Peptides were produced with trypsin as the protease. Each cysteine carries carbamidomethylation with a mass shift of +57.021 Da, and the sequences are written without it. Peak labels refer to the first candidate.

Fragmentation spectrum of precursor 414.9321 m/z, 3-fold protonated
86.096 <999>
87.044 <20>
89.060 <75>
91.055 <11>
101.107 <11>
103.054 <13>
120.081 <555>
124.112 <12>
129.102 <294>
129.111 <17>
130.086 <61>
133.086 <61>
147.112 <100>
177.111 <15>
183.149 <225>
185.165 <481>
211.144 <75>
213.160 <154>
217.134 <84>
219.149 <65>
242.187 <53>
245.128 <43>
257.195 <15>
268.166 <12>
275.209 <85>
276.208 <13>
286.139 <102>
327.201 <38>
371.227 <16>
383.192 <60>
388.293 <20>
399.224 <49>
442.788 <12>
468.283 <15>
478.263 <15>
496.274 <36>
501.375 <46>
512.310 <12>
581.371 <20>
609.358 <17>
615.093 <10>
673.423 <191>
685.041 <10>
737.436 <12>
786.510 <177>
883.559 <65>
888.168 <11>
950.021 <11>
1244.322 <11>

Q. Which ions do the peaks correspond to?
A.
147.112,y1
275.209,y2
388.293,y3
501.375,y4
673.423,y6
786.510,y7
883.559,y8
213.160,b2
129.102,y1-H2O
130.086,y1-NH3
257.195,y2-H2O
185.165,a2
183.149,int. PL-CO
211.144,int. PL
217.134,int. FP-CO
242.187,int. LK
245.128,int. FP
268.166,int. PLG
286.139,int. LGD
383.192,int. PLGD
399.224,int. LGDL
496.274,int. PLGDL
609.358,int. PLGDLL
86.096,immonium L/I
101.107,immonium K
120.081,immonium F
276.208,y2 isotope

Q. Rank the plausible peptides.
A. LVFPLGDLLKK
Confidence: confident, 99%
Other possibilities: none

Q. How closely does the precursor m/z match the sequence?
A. The calculated m/z is 414.9322, so the error is -0.2 ppm.